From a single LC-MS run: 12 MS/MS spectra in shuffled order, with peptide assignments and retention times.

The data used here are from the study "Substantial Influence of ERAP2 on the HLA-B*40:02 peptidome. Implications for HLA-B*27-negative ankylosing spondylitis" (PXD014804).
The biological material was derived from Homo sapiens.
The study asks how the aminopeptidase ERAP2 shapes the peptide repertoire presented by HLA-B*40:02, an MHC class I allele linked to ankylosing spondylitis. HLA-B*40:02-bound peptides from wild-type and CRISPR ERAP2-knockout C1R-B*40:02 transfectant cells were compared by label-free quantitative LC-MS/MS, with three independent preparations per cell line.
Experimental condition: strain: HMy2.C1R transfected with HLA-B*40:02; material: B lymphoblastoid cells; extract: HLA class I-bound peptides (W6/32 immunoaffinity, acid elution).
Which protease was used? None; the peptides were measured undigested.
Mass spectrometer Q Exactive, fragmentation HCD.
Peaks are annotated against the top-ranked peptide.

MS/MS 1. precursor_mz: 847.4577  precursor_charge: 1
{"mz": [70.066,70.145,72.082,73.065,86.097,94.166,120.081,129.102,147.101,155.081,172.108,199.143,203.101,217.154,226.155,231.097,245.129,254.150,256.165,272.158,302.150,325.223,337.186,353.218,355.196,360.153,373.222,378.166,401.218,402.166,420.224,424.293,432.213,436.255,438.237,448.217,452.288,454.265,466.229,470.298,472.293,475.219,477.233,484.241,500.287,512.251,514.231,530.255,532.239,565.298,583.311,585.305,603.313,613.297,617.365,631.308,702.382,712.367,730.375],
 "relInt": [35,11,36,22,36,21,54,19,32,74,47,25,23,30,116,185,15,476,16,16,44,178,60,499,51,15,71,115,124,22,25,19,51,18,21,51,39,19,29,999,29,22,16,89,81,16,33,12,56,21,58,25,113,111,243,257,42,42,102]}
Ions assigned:
immonium P	70.066
immonium V	72.082
immonium F	120.081
int. PG	155.081
y2-H2O	199.143
a2	203.101
y2	217.154
b2	231.097
int. FP	245.129
int. PGV	254.150
int. GVV	256.165
int. FPG	302.150
int. PGVV	353.218
b3	378.166
int. FPGV	401.218
y5	470.298
b4	475.219
b5-H2O	514.231
b5	532.239
a6	603.313
b6-H2O	613.297
y6	617.365
b6	631.308
a7	702.382
b7-H2O	712.367
b7	730.375
Ranked matches: {"TEFPGVVV": "99%"}
Retention time: 82.1 min

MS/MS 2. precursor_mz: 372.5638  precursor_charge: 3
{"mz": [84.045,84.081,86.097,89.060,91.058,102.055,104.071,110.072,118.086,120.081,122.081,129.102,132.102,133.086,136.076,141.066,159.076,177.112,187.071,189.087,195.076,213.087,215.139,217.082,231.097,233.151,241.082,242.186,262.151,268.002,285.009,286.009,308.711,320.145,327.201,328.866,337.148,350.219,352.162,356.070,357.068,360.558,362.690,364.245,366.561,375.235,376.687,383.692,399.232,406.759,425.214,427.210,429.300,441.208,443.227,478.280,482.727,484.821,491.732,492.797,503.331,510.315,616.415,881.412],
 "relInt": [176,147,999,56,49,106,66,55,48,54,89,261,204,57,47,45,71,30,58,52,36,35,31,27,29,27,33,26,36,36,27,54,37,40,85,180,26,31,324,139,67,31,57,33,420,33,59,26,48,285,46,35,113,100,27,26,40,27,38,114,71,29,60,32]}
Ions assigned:
immonium E-H2O	84.045
immonium K-NH3	84.081
immonium L/I	86.097
a1	102.055
y1	132.102
a2	231.097
b2-H2O	241.082
y5^2+	308.711
y6-NH3^2+	364.245
prec-H2O^3+	366.561
y3	375.235
y7^2+	429.300
y8-H2O^2+	484.821
b8^2+	492.797
y4	503.331
y5	616.415
Ranked matches: {"EELKIKRSL": "99%"}
Retention time: 39.9 min

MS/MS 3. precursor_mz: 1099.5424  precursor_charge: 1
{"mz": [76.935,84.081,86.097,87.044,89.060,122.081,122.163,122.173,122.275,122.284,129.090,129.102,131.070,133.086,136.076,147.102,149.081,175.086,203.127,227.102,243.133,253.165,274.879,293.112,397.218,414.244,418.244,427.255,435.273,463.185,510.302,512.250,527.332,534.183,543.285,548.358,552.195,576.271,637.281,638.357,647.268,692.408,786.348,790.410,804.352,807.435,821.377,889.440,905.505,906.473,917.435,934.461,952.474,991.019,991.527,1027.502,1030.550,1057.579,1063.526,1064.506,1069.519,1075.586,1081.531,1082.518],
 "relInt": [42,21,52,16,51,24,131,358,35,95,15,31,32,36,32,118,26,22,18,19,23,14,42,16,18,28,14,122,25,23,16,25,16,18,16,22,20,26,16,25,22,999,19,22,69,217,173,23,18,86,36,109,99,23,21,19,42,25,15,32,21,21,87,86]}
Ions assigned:
immonium L/I	86.097
immonium Y	136.076
b2	293.112
int. GSIR	414.244
y3	435.273
b5-H2O	534.183
y4	548.358
b5	552.195
b6-H2O	647.268
y6	692.408
y7-NH3	790.410
b7-NH3	804.352
y7	807.435
b7	821.377
a8	906.473
b8-NH3	917.435
b8	934.461
prec-H2O	1081.531
prec-NH3	1082.518
Ranked matches: {"YEDGSIRIF": "99%"}
Retention time: 75.6 min

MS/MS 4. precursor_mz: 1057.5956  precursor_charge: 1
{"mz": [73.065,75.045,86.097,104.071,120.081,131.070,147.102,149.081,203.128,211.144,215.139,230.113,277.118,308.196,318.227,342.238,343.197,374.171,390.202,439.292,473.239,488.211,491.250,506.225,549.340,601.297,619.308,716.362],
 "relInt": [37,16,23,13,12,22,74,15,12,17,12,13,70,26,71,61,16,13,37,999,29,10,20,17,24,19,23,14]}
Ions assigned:
immonium L/I	86.097
immonium F	120.081
int. PL	211.144
int. IT	215.139
int. TQ	230.113
b2	277.118
int. PPL	308.196
y3	342.238
int. ITQ	343.197
b3	390.202
y4	439.292
b4-H2O	473.239
b4	491.250
b5-H2O	601.297
b5	619.308
b6	716.362
Ranked matches: {"FEITQPPLL": "99%"}
Retention time: 97.2 min

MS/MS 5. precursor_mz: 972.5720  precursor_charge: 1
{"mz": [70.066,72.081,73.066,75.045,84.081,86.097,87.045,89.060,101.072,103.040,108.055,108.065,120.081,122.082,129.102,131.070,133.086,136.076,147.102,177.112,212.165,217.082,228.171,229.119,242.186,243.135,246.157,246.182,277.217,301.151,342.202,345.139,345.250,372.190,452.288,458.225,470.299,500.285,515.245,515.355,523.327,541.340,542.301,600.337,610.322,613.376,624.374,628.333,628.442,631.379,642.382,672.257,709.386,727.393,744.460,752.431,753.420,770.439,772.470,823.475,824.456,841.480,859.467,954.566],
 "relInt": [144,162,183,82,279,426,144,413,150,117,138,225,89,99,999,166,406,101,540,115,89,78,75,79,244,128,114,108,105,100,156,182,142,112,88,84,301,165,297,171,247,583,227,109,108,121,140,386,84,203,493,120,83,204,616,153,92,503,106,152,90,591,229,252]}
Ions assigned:
immonium K-NH3	84.081
immonium L/I	86.097
immonium Q	101.072
b2	229.119
int. ATQ	301.151
b3	342.202
int. ATQA	372.190
b4-H2O	452.288
b4	470.299
b5-H2O	523.327
b5	541.340
y6-H2O	613.376
b6-H2O	624.374
y6	631.379
b6	642.382
y7	744.460
b7-H2O	752.431
b7-NH3	753.420
b7	770.439
b8-H2O	823.475
b8-NH3	824.456
b8	841.480
prec-H2O	954.566
Ranked matches: {"LDLKATQAL": "99%"}
Retention time: 63.5 min

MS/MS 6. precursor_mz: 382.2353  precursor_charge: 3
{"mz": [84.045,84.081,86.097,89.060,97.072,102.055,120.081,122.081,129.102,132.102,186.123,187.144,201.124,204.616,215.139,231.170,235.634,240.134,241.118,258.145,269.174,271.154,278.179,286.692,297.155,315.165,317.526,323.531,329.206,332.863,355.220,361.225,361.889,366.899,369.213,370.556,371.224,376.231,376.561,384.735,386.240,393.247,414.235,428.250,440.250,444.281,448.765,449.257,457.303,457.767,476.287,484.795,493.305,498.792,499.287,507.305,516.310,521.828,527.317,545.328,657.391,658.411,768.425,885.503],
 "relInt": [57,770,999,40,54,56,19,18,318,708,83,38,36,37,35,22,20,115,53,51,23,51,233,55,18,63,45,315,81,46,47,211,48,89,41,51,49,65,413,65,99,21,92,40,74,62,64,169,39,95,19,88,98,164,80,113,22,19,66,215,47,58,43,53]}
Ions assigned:
immonium E-H2O	84.045
immonium K-NH3	84.081
immonium L/I	86.097
immonium E	102.055
y1	132.102
int. GK	186.123
int. TL-CO	187.144
int. TL	215.139
y2	231.170
b4-NH3^2+	235.634
b2-H2O	240.134
b2-NH3	241.118
b2	258.145
int. GKE-H2O	297.155
int. GKE	315.165
b3-NH3	369.213
y7-H2O^2+	371.224
prec-H2O^3+	376.231
prec-NH3^3+	376.561
b7-NH3^2+	384.735
b3	386.240
b7^2+	393.247
int. GKEV	414.235
int. LGKE	428.250
y8^2+	444.281
b8-H2O^2+	448.765
b8-NH3^2+	449.257
b8^2+	457.767
b9-NH3^2+	498.792
b9^2+	507.305
y5-H2O	527.317
y5	545.328
b6	657.391
y6	658.411
Ranked matches: {"KEKTLGKEVL": "99%"}
Retention time: 32.4 min

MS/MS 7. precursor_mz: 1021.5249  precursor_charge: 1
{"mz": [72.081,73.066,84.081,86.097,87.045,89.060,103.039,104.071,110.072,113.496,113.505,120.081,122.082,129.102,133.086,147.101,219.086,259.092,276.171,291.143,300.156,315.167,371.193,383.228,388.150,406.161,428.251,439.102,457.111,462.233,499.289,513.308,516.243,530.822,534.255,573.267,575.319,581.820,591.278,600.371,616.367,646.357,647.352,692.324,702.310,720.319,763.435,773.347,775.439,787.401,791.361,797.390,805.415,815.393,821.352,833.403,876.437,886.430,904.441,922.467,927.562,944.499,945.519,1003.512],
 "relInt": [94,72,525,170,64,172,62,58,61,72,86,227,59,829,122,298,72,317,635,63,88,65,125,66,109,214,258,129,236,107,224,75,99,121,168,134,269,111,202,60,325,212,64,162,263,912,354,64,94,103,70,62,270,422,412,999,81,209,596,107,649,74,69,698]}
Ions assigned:
immonium V	72.081
immonium K-NH3	84.081
immonium L/I	86.097
immonium F	120.081
b2	259.092
int. FK	276.171
int. GEI	300.156
int. KGE	315.167
int. GEIA	371.193
b3	406.161
int. KGEI	428.251
int. EFKG	462.233
b4-H2O	516.243
b4	534.255
b5-H2O	573.267
b5	591.278
y6	616.367
a6	692.324
b6-H2O	702.310
b6	720.319
y7	763.435
b7-H2O	815.393
b7	833.403
b8-H2O	886.430
b8	904.441
prec-H2O	1003.512
Ranked matches: {"EEFKGEIAV": "99%"}
Retention time: 59.2 min

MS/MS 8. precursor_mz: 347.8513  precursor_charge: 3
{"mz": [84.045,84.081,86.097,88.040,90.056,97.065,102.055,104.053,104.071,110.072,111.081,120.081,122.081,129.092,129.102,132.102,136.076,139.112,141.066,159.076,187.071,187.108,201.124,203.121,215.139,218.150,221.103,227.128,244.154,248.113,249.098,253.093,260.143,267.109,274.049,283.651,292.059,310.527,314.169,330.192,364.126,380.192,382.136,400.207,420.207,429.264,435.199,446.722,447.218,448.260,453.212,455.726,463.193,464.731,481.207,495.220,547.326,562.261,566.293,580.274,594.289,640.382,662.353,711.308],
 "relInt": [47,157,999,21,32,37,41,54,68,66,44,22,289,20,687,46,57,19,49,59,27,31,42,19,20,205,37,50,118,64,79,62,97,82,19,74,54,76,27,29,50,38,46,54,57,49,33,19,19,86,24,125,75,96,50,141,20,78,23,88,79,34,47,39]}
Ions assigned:
immonium E-H2O	84.045
immonium K-NH3	84.081
immonium L/I	86.097
immonium D	88.040
y1	90.056
immonium E	102.055
immonium M	104.053
immonium H	110.072
y2-NH3	201.124
a2	215.139
y2	218.150
b4^2+	248.113
int. EH-H2O	249.098
int. HD	253.093
int. MK	260.143
int. EH	267.109
int. DVV	314.169
int. EHD-H2O	364.126
b3	380.192
int. EHD	382.136
y7^2+	400.207
y4	448.260
y8-H2O^2+	455.726
y8^2+	464.731
int. EHDV	481.207
b4	495.220
y5	547.326
a5	566.293
b5	594.289
y6	662.353
Ranked matches: {"IEHDVVMKA": "99%"}
Retention time: 35.7 min

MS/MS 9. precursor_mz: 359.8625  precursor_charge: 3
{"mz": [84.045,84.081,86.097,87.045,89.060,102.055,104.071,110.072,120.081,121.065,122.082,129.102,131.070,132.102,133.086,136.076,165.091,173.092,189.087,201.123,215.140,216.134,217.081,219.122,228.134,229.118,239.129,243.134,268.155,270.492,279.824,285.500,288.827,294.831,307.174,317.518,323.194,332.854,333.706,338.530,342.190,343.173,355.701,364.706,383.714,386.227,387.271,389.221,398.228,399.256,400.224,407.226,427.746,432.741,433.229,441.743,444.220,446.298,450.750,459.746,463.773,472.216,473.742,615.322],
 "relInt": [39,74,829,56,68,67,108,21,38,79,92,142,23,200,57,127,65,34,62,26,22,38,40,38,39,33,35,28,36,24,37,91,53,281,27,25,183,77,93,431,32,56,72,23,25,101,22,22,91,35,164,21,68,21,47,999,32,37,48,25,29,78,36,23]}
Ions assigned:
immonium E-H2O	84.045
immonium K-NH3	84.081
immonium L/I	86.097
immonium E	102.055
y1	132.102
a2	189.087
y2-CH4SO	215.140
b2	217.081
prec-CH4SO^3+	338.530
b6-H2O^2+	355.701
b6^2+	364.706
b7^2+	400.224
b8^2+	473.742
b5	615.322
Ranked matches: {"SERNKLAM[Oxidation]L": "95%"}
Retention time: 38.6 min

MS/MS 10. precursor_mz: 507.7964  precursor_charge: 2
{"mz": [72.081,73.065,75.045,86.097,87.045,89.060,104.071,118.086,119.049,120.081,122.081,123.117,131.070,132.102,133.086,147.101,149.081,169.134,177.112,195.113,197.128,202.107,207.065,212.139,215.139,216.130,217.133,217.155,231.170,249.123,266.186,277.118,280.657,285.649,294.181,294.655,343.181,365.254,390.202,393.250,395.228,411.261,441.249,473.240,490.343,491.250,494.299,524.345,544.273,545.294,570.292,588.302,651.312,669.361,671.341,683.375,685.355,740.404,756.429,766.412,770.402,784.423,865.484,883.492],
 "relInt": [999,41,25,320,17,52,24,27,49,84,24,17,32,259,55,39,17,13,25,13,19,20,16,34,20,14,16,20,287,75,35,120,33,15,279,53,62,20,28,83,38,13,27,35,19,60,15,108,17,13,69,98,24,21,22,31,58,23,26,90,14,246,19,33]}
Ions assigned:
immonium V	72.081
immonium L/I	86.097
immonium F	120.081
y1	132.102
int. PV-CO	169.134
int. PP	195.113
int. PV	197.128
int. IT	215.139
y2	231.170
a2	249.123
b2	277.118
int. PPV	294.181
b3	390.202
int. PPVV	393.250
int. TPPV	395.228
b4-H2O	473.240
b4	491.250
y5	524.345
b5-H2O	570.292
b5	588.302
b6	685.355
a7	756.429
b7-H2O	766.412
b7	784.423
b8-H2O	865.484
b8	883.492
Ranked matches: {"FEITPPVVL": "99%"}
Retention time: 101.7 min

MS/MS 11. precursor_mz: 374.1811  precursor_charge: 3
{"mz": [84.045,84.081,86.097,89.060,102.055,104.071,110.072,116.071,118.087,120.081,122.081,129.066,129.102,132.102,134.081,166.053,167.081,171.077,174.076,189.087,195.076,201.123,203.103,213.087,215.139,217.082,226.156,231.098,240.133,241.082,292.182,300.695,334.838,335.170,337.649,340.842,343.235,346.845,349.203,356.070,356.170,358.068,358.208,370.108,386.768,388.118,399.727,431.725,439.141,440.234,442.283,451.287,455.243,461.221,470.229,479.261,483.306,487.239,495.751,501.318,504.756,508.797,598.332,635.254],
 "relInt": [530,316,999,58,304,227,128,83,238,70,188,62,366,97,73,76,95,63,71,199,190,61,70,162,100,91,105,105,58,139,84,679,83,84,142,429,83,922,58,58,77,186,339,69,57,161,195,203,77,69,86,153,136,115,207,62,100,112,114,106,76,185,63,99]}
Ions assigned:
immonium E-H2O	84.045
immonium K-NH3	84.081
a1	102.055
y1	118.087
a2	231.098
b2-H2O	241.082
y5-NH3^2+	292.182
y5^2+	300.695
y3	343.235
y6-H2O^2+	349.203
y6^2+	358.208
b3-H2O	388.118
y7-CH4SO^2+	399.727
y7^2+	431.725
int. TRPK	483.306
y8-H2O^2+	487.239
Ranked matches: {"EEM[Oxidation]DTRPKV": "99%"}
Retention time: 22.9 min

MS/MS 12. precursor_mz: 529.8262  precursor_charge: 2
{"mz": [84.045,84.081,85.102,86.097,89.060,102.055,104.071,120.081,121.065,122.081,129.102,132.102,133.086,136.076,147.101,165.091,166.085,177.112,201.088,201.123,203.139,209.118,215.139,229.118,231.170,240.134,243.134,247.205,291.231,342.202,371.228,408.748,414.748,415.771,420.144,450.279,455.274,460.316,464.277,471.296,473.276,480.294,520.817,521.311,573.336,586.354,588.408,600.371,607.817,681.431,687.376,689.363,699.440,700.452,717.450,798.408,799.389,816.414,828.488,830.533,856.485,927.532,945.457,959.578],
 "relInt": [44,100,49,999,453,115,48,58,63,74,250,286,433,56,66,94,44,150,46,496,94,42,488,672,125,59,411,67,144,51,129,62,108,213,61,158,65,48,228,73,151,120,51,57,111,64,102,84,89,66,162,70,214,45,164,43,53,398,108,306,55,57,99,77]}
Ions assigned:
immonium E-H2O	84.045
immonium K-NH3	84.081
immonium L/I	86.097
immonium E	102.055
y1	132.102
a2	201.123
int. EI-CO	215.139
b2	229.118
y2	231.170
int. EI	243.134
b3	342.202
int. IEK	371.228
b7^2+	414.748
y7^2+	415.771
b8-H2O^2+	455.274
y4	460.316
b8^2+	464.277
y8^2+	480.294
prec-H2O^2+	520.817
prec-NH3^2+	521.311
y5	588.408
y6-H2O	699.440
y6	717.450
b7	828.488
y7	830.533
y8	959.578
Ranked matches: {"VEIEKTKVL": "99%"}
Retention time: 46.0 min